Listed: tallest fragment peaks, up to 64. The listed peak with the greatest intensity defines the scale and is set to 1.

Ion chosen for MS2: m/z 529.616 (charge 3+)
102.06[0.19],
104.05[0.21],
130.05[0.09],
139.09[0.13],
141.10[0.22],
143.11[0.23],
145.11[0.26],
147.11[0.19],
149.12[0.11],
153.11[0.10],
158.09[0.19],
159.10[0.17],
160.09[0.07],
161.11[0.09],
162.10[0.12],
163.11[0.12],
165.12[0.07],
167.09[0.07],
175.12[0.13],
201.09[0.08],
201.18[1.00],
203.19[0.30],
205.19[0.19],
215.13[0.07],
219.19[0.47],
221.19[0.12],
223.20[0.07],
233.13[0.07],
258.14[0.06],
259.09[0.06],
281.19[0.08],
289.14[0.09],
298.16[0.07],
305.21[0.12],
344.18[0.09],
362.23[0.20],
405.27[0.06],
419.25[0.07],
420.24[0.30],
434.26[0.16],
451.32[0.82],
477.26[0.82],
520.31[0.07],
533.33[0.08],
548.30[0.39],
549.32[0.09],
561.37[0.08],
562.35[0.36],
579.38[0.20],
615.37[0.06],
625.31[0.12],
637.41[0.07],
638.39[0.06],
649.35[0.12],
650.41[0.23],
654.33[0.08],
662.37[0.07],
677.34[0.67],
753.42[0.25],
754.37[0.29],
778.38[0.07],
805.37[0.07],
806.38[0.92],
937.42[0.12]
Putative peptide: (itraq8)-GDAEEMAQK(itraq8)
Certainty: confident
Molecular formula: C52[13C]14H111N17[15N]2O23S | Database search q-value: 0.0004 | From protein: Band 4.1-like protein 2 (EPB41L2, O43491) | Position in protein: 127-135 | Species: Homo sapiens | Neutral mass: 1585.826 Da
Fragment assignments:
- imm(M), 104.05
- b1, 362.23
- y1, 451.32
- b2, 477.26
- a3, 520.31
- b3, 548.30
- y2-NH3, 562.35
- y2, 579.38
- a4, 649.35
- y3, 650.41
- b4, 677.34
- b5, 806.38
- b6, 937.42

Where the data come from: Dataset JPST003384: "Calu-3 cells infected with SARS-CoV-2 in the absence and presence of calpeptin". The biological source of the sample is Homo sapiens. The proteins had been digested by trypsin. Instrument: TripleTOF 5600.